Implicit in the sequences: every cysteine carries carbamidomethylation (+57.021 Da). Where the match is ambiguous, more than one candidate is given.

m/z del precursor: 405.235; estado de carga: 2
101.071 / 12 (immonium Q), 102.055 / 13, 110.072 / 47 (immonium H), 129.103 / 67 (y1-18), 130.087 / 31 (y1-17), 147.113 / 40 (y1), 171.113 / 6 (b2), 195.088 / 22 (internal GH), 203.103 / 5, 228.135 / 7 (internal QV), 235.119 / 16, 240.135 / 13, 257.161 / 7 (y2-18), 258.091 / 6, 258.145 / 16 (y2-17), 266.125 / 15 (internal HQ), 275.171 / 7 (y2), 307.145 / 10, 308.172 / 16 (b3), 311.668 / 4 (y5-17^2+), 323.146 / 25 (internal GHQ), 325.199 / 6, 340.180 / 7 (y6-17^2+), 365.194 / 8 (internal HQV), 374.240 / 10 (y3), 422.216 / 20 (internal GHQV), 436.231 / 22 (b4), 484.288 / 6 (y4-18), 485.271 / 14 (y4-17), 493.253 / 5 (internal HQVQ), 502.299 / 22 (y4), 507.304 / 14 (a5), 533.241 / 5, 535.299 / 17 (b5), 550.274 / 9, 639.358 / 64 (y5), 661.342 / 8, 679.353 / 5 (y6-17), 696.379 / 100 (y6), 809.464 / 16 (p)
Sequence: IGHQVQK
P(correct): 99%
Could also be: none
PTMs: none
Formula: C35H60N12O10
Monoisotopic mass: 808.4555 Da
Intensity explained: 88%

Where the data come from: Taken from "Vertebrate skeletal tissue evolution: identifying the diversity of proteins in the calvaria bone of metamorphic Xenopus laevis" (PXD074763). The biological material was derived from Xenopus laevis. Recorded for this sample: material: calvaria bone (frontoparietal); time: stage NF60 (metamorphic tadpole). Protease used: trypsin. Note that the instrument was Q Exactive HF-X. The software merged each recognised isotope cluster into one peak at charge 1.